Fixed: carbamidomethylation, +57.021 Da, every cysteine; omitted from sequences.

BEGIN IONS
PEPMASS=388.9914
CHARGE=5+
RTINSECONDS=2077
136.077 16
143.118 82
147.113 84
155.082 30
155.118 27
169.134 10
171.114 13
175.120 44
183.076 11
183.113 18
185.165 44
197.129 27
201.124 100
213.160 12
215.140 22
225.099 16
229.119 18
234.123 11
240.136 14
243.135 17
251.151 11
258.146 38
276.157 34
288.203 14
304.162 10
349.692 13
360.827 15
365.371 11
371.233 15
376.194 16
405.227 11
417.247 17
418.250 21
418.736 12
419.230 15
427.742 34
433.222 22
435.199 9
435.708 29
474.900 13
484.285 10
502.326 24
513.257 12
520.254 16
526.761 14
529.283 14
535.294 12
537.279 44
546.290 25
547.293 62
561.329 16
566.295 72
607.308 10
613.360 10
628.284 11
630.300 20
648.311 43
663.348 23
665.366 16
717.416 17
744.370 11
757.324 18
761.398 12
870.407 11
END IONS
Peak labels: no assignments
First choice: unidentified

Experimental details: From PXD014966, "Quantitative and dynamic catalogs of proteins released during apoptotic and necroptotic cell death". Material from Homo sapiens was analysed. Recorded for this sample: time: 7 h; method: label-free. The protease used was trypsin. The fragments were produced by HCD.